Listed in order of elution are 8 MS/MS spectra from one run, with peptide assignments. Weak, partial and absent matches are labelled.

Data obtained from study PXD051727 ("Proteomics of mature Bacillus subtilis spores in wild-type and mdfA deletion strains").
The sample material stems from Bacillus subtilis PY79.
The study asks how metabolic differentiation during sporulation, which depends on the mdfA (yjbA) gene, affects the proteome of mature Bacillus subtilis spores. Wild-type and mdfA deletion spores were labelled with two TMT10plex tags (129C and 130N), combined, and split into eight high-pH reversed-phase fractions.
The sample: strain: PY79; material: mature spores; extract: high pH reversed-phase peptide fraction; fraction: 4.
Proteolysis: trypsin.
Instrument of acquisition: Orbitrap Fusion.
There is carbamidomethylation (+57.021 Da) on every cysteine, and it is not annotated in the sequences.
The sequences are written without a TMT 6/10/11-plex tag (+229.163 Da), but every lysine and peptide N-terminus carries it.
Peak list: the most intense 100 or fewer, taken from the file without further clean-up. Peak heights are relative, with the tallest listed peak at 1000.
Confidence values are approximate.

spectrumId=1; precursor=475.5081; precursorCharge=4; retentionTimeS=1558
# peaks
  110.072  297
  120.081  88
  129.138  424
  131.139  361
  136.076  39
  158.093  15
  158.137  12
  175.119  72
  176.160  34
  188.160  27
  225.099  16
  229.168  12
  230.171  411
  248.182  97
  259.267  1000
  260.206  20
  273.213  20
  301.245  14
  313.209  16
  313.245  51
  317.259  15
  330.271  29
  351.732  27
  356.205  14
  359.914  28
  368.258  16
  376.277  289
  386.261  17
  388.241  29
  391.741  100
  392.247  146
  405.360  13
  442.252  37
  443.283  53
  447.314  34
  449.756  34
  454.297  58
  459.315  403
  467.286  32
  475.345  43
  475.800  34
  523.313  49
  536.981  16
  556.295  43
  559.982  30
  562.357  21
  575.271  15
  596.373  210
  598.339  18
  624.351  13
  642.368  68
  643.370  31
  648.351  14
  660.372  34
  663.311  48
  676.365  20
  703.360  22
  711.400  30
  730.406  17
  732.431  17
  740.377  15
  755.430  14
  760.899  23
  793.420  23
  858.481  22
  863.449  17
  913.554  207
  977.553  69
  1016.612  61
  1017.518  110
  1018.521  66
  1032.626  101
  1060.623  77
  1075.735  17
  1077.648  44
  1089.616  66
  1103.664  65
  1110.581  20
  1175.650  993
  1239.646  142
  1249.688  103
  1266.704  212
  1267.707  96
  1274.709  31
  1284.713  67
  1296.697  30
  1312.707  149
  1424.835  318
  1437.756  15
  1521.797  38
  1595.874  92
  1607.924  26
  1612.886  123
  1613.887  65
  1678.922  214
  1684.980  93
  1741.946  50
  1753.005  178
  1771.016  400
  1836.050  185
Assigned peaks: [(376.277, "y(1) +K"), (523.313, "y(2) +M(ox)"), (660.372, "y(3) +H"), (977.553, "b(4)"), (1239.646, "b(6) +FD"), (459.315, "y(2)-CH4SO"), (596.373, "y(3)-CH4SO"), (711.400, "y(4)-CH4SO"), (442.252, "b(2)-CH4SO"), (556.295, "b(3)-CH4SO"), (913.554, "b(4)-CH4SO"), (1060.623, "b(5)-CH4SO"), (1175.650, "b(6)-CH4SO"), (1312.707, "b(7)-CH4SO"), (110.072, "immonium H"), (120.081, "immonium F"), (230.171, "cleaved tag"), (129.138, "reporter ion"), (131.139, "reporter ion")]
Proposed sequence: M(ox)ENKFDHM(ox)K (very weak, 25%) / another sequence or form (moderate, 75%)

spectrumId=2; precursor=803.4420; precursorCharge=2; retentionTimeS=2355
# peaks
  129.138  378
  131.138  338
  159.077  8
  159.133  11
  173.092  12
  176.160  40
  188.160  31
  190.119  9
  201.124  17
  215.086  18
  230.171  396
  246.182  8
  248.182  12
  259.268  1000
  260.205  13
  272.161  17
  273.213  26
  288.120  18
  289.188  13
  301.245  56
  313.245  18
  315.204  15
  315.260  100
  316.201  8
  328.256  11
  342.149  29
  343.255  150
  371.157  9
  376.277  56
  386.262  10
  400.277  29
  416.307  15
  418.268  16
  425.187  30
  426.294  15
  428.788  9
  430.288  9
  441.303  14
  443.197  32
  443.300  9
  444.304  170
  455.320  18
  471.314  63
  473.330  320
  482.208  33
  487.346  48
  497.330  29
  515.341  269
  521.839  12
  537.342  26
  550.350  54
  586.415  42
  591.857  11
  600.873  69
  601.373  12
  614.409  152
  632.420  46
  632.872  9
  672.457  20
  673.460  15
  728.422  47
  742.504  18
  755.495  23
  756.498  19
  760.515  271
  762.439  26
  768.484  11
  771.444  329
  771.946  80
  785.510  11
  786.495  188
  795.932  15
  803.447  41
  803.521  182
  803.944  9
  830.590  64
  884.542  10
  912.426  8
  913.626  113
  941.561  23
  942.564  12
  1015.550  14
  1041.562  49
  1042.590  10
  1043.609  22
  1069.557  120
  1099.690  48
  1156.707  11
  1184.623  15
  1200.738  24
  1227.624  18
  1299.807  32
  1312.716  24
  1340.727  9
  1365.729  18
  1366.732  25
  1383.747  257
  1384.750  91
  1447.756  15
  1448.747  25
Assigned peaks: no assignments
Proposed sequence: unknown

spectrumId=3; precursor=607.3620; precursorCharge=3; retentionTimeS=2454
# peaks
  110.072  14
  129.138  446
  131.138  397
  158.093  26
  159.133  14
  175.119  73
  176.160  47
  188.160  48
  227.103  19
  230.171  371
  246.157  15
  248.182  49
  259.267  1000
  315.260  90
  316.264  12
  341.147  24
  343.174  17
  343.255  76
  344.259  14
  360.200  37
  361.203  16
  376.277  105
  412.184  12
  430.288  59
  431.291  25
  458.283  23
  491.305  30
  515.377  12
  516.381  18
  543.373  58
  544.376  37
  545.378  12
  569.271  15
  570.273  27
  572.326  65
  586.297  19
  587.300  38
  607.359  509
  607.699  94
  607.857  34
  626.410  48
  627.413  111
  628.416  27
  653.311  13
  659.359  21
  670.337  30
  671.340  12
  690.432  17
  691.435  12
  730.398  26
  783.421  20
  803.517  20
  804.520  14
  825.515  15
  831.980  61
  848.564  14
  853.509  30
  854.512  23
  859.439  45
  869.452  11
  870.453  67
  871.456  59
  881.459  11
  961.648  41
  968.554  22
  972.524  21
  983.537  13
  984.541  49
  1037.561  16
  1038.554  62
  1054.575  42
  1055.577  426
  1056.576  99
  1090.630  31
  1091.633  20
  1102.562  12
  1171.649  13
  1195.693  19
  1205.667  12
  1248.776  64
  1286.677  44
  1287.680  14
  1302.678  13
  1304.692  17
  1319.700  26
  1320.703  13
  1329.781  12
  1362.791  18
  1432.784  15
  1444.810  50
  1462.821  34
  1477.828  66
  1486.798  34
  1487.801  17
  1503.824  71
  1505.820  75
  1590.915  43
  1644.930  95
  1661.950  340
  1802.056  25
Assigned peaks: no assignments
Proposed sequence: unknown

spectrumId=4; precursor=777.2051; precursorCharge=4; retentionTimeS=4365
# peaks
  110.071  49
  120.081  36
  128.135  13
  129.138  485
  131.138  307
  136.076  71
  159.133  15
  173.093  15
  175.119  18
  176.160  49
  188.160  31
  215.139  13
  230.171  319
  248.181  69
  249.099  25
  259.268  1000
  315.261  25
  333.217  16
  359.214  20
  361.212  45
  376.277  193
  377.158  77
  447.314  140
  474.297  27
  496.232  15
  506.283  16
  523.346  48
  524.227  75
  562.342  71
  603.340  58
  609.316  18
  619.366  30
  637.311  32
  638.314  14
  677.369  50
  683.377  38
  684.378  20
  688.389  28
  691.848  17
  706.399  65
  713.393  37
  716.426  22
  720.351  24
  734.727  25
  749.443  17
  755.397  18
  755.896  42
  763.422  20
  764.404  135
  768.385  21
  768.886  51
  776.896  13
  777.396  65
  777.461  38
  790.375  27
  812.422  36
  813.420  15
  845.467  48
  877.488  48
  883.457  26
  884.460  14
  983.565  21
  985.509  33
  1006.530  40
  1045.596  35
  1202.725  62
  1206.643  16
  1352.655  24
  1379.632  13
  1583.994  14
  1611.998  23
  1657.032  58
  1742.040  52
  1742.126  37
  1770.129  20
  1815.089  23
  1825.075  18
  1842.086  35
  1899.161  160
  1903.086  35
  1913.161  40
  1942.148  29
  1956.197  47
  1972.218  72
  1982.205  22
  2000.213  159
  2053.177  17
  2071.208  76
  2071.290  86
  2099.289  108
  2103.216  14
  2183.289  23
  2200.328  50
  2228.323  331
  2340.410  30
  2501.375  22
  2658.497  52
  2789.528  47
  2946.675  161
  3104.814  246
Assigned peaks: no assignments
Proposed sequence: unidentified

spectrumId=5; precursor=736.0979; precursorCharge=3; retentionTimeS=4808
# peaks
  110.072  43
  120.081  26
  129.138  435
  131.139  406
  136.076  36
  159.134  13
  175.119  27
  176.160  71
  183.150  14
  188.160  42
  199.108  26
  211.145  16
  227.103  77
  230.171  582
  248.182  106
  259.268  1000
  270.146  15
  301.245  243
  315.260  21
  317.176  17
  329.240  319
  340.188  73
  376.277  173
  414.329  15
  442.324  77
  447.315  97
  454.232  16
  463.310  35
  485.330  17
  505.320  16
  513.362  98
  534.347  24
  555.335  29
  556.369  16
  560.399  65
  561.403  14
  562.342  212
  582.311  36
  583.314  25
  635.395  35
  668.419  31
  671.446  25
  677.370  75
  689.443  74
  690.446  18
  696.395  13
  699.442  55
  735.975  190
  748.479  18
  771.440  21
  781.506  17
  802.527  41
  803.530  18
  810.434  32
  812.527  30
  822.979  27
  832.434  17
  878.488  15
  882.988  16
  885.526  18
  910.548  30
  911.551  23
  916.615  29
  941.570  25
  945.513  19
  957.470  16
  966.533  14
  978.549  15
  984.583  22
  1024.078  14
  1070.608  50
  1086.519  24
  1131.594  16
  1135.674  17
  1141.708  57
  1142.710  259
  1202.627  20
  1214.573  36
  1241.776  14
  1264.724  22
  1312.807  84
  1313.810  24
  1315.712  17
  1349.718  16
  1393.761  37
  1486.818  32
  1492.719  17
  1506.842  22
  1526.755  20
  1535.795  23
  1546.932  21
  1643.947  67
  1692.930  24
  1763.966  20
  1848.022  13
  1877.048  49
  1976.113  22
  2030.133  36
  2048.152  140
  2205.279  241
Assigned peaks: no assignments
Proposed sequence: not identified

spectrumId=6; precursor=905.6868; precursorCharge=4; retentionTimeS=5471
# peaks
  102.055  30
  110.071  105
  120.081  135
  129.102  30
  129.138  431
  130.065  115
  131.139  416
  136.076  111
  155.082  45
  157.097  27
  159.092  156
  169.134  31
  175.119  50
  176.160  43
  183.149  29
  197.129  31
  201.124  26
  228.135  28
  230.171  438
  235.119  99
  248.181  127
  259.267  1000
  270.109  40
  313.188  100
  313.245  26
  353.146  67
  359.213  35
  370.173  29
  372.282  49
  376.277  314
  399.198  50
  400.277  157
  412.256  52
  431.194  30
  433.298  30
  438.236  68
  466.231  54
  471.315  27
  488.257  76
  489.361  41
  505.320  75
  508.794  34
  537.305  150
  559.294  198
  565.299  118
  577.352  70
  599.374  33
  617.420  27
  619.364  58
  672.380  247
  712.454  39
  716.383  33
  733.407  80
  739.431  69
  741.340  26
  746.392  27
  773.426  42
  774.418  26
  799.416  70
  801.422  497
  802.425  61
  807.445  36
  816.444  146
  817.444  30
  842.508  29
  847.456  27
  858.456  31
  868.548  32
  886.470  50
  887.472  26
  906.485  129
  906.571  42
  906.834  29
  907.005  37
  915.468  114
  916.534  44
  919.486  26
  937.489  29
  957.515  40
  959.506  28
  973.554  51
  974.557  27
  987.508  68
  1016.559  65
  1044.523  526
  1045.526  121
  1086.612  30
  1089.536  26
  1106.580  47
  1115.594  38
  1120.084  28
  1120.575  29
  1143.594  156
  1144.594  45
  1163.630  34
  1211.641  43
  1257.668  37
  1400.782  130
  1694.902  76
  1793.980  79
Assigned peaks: no assignments
Proposed sequence: no peptide assigned

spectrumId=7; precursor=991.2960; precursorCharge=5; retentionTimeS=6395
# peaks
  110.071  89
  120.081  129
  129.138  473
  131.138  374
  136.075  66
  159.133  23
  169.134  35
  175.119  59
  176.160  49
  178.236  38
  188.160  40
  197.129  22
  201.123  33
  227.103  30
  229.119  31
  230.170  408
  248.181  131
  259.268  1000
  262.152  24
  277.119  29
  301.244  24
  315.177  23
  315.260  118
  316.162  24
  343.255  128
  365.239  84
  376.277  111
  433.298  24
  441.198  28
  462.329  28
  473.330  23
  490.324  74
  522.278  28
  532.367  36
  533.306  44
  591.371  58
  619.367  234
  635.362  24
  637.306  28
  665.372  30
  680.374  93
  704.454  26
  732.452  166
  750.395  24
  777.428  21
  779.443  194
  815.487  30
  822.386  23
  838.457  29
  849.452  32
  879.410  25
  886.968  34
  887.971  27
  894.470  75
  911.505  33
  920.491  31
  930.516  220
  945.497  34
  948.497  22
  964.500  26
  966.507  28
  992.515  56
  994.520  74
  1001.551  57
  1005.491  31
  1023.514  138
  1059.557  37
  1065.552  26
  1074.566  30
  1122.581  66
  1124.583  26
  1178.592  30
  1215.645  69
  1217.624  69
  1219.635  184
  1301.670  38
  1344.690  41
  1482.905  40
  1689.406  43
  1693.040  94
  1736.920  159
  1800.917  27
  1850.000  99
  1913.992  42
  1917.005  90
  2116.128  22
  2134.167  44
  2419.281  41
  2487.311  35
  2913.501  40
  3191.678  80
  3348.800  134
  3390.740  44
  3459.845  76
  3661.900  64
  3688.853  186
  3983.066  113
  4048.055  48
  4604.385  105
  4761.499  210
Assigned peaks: no assignments
Proposed sequence: none found

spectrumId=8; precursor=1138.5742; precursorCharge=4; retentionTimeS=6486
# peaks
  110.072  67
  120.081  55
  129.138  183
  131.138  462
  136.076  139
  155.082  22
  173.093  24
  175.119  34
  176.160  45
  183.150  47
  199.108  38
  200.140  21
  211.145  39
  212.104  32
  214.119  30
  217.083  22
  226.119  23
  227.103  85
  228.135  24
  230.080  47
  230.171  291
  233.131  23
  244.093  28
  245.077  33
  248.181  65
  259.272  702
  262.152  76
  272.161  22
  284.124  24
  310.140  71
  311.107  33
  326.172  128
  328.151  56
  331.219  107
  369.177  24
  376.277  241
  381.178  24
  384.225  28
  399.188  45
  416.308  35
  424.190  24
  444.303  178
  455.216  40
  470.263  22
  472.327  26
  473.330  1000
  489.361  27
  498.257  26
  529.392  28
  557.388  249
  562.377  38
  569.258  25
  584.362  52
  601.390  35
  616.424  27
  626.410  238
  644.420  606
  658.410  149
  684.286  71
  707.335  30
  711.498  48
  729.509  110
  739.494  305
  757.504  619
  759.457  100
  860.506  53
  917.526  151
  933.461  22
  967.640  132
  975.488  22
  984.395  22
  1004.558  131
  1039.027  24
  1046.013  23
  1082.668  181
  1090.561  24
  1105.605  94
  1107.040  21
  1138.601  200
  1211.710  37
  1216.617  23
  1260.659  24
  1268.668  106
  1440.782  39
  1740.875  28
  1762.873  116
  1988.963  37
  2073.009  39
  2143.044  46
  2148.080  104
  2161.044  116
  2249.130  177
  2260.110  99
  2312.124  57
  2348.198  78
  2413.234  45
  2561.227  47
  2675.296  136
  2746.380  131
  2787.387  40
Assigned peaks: no assignments
Proposed sequence: unknown